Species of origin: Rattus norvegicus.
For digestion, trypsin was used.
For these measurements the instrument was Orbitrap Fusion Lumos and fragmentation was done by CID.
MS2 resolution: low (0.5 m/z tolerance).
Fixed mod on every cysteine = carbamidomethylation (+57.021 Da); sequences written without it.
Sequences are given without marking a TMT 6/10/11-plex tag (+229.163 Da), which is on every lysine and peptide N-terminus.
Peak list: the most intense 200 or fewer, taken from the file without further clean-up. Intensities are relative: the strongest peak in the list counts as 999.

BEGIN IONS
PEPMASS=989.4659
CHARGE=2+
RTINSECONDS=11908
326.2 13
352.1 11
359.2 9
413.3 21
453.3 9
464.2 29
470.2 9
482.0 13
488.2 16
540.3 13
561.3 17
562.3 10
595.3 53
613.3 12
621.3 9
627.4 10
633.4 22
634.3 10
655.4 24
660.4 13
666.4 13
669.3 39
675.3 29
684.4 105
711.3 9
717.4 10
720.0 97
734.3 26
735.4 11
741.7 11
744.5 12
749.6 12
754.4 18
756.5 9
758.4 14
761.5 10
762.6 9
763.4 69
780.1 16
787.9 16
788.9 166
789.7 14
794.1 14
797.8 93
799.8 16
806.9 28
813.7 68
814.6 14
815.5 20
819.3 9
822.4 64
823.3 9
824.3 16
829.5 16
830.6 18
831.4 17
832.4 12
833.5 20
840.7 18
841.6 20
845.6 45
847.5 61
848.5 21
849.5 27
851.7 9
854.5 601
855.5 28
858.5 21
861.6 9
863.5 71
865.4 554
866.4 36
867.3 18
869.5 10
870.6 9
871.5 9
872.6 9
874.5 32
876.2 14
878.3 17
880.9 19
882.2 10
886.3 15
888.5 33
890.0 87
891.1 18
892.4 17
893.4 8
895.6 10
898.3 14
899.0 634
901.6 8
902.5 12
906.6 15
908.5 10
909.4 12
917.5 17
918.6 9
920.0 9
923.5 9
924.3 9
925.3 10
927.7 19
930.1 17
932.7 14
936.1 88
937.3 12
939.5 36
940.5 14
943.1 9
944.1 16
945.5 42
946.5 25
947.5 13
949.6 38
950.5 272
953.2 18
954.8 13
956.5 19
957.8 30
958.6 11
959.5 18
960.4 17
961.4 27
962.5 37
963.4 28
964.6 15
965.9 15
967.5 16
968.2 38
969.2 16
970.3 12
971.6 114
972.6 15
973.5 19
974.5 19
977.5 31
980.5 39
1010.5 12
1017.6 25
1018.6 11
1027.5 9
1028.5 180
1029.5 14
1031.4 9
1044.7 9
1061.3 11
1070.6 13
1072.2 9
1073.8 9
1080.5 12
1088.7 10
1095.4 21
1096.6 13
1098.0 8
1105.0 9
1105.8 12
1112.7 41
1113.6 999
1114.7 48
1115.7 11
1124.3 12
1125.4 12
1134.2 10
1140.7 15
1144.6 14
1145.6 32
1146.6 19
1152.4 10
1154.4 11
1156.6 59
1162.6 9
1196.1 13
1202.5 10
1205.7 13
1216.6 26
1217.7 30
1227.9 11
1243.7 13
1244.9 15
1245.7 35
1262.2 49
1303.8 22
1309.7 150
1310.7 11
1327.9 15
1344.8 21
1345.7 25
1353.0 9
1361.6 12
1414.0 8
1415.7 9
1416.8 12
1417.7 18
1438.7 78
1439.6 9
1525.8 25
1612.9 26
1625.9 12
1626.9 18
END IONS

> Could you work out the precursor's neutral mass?
1976.917 Da, calculated as (m/z − 1.00728) × 2.

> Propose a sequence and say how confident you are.
- DSENFQYPVESSLAY: confident

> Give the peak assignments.
669.3	y_6
865.4	y_8
1028.5	y_9
1156.6	y_10
1303.8	y_11
675.3	b_4
822.4	b_5
950.5	b_6
1113.6	b_7
1309.7	b_9
1438.7	b_10
1525.8	b_11
1612.9	b_12
847.5	y_8-H2O
823.3	b_5 isotope
848.5	y_8-H2O isotope
866.4	y_8 isotope
1029.5	y_9 isotope
1114.7	b_7 isotope
1310.7	b_9 isotope
1439.6	b_10 isotope